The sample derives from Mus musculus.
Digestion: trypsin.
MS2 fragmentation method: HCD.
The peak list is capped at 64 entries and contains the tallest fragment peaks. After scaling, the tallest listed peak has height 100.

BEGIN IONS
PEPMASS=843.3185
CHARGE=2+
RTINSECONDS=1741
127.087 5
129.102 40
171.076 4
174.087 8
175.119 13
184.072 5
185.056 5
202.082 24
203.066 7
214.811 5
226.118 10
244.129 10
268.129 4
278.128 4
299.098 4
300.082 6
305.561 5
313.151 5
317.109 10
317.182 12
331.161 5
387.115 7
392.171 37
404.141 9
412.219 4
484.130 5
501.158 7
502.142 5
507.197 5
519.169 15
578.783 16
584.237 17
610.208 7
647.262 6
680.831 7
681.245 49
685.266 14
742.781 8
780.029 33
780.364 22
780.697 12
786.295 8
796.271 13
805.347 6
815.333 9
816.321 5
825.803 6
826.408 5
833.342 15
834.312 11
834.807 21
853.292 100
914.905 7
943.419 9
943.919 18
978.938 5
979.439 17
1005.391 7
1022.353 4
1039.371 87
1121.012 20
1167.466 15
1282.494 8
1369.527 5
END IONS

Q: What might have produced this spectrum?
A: NSDSDKWGDACDNCR - 0.99

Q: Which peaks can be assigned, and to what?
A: a2 (174.087) | y1 (175.119) | b2-H2O (184.072) | b2-NH3 (185.056) | b2 (202.082) | internal SD (203.066) | internal DK (244.129) | y2 (278.128) | b3-H2O (299.098) | b3-NH3 (300.082) | internal SDK-H2O (313.151) | b3 (317.109) | internal SDK (331.161) | b4-NH3 (387.115) | y3 (392.171) | b4 (404.141) | b5-H2O (501.158) | b5-NH3 (502.142) | y4 (507.197) | b5 (519.169) | y10++ (584.237) | y5 (610.208) | b6 (647.262) | y6 (681.245) | y12++ (685.266) | y13++ (742.781) | y14++ (786.295) | y7 (796.271) | a7 (805.347) | b7-H2O (815.333) | b7-NH3 (816.321) | b7 (833.342) | parent-H2O++ (834.312) | parent-NH3++ (834.807) | y8 (853.292) | b9 (1005.391) | y9-NH3 (1022.353) | y9 (1039.371) | y10 (1167.466) | y11 (1282.494) | y12 (1369.527)

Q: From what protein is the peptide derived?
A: Cartilage oligomeric matrix protein (Comp, Q9R0G6), residues 336 to 350; the same sequence is also encoded elsewhere (other genes: 1).

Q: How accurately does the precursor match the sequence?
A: With a calculated m/z of 843.3176, the error comes to +1.1 ppm.

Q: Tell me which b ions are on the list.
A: b2, b3, b4, b5, b6, b7 and b9.